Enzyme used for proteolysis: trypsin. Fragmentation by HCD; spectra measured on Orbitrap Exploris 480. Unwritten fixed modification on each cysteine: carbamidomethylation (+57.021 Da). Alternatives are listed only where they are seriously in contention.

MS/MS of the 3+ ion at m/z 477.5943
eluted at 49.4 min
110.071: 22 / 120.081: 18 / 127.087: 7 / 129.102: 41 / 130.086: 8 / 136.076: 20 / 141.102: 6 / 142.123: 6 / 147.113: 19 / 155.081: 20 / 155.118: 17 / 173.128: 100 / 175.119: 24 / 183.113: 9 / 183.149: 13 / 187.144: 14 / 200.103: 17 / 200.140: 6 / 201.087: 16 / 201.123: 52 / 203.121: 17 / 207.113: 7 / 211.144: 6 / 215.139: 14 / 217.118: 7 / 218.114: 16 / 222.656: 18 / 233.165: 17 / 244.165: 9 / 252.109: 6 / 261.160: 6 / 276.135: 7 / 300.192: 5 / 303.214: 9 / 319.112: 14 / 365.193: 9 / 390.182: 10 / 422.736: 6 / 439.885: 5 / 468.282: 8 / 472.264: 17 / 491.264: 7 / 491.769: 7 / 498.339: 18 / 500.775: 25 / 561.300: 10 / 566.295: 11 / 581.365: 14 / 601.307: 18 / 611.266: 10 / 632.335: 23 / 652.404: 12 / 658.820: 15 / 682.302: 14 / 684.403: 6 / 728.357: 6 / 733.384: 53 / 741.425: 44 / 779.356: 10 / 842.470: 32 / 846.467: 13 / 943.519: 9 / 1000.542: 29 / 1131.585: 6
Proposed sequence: TVVMGPITAEEKR
ID confidence: 0.99
Other contenders: -
Modified residues: none; Monoisotopic mass: 1429.7599 Da; Precursor mass error: +0.8 ppm; Explained intensity: 39%; Cleavages seen: 10 of 12; Measured neutral mass: 1429.761 Da; Stretches of unproven order: T1-V2
Matched peaks: 173.128 = a2 | 175.119 = y1 | 183.113 = b2-H2O | 201.123 = b2 | 300.192 = b3 | 303.214 = y2 | 472.264 = y8++ | 491.769 = y9-H2O++ | 500.775 = y9++ | 561.300 = y4 | 566.295 = y10++ | 632.335 = y5 | 733.384 = y6 | 846.467 = y7 | 943.519 = y8 | 1000.542 = y9 | 1131.585 = y10